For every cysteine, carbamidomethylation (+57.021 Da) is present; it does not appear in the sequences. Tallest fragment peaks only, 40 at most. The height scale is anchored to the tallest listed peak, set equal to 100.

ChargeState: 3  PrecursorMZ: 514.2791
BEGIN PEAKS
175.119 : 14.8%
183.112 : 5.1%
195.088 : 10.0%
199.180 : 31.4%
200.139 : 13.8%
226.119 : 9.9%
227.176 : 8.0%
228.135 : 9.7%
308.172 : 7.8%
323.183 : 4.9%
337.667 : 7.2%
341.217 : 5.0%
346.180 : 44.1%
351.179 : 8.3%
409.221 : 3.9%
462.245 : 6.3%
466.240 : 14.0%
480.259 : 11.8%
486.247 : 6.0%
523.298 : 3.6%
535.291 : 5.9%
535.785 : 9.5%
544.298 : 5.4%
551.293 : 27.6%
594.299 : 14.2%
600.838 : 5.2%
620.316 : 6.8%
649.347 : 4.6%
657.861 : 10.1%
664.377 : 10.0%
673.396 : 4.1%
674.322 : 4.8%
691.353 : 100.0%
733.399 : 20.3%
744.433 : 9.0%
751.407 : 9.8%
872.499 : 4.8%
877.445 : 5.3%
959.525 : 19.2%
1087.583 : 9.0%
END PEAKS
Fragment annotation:
y1 175.119
b2 195.088
int PQ 226.119
b3 308.172
y5-NH3++ 337.667
y5++ 346.180
b4 409.221
b5-H2O 462.245
y3 466.240
b5 480.259
a6 523.298
b6 551.293
y4 594.299
b7 664.377
y5-NH3 674.322
y5 691.353
b8-H2O 733.399
b8 751.407
y7 877.445
Leading candidate: GHITAALSVPQYQR [almost certain]
Mods: none; Theoretical neutral mass: 1539.8158 Da; Precursor mass error: -0.2 ppm; Bonds covered: 11 of 13; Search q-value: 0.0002; Protein: Proteoglycan 4b (prg4b, A0A8C4IS11); Position in protein: 599-612; Taxon: Dicentrarchus labrax; Neutral mass: 1539.815 Da
Apparently also in the isolation window: IINLQSQAEQLKR (3+), giving b2 227.176, b3 341.217, y5 673.396, y6 744.433, y7 872.499, y8 959.525, y9 1087.583

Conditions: The sample was taken from Dicentrarchus labrax. Conditions of this sample: material: blood serum. Peptides were produced with trypsin as the protease. Instrument used: Orbitrap Exploris 480.